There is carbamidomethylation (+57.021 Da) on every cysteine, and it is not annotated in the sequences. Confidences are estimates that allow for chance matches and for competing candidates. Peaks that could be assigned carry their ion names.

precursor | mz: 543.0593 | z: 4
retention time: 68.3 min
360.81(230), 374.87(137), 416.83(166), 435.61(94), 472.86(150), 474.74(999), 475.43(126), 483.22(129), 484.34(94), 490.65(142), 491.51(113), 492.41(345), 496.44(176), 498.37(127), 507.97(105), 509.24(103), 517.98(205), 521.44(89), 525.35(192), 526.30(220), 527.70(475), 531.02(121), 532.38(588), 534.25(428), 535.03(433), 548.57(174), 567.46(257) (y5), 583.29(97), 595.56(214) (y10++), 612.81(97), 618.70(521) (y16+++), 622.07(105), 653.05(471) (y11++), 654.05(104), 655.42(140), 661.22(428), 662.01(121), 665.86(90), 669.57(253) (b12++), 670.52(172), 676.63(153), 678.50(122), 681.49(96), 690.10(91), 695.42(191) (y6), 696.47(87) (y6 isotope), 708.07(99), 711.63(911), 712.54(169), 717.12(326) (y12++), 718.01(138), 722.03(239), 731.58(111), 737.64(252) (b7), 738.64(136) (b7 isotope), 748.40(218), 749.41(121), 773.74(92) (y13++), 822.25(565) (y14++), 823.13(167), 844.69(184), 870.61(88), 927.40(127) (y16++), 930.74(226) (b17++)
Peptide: TSKPIPLKDLMLHQSGLYK (secure)
Calculated monoisotopic mass: 2168.2027 Da
Explained intensity: 26%
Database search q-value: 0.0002
Observed mass: 2168.208 Da

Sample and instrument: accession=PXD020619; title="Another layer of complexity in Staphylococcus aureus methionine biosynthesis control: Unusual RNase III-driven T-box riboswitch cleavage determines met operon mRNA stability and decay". Sample from Staphylococcus aureus subsp. aureus str. Newman. Recorded for this sample: strain: Newman; material: cells; medium: chemically defined medium without methionine; treatment: methionine addition after methionine deprivation; dose: 10 mM methionine; time: 60 min after methionine addition; method: Orbitrap Elite, label-free. The enzyme used for digestion was trypsin. Fragmentation | CID. Fragment tolerance: 0.5 m/z.